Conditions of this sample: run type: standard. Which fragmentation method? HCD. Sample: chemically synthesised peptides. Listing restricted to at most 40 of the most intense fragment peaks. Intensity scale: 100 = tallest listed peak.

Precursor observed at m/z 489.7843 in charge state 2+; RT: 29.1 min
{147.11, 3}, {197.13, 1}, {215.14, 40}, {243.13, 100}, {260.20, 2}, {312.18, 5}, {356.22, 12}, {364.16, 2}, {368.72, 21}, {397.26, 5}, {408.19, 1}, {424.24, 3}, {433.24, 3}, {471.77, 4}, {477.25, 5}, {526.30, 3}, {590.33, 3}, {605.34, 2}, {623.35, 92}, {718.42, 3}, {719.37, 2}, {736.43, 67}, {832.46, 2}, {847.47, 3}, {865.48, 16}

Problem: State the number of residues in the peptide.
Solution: Peptide length = 8 residues.

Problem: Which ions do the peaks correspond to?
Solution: 147.11 is y1, 215.14 is a2, 243.13 is b2, 260.20 is y2, 312.18 is y5(2+), 356.22 is b3, 364.16 is internal PEH, 368.72 is y6(2+), 397.26 is y3, 424.24 is y7-18(2+), 433.24 is y7(2+), 477.25 is internal LPEH, 526.30 is y4, 605.34 is y5-18, 623.35 is y5, 718.42 is y6-18, 719.37 is b6, 736.43 is y6, 832.46 is b7, 847.47 is y7-18, 865.48 is y7

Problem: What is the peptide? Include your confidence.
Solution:
1. LELPEHLK 99%

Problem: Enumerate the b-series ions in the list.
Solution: b2, b3, b6 and b7.

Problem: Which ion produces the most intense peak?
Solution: You are looking at b2 at m/z 243.13, which corresponds to the first 2 residues (LE), charge 1+.

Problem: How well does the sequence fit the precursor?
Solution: Theoretical m/z = 489.7846, thus error = -0.5 ppm.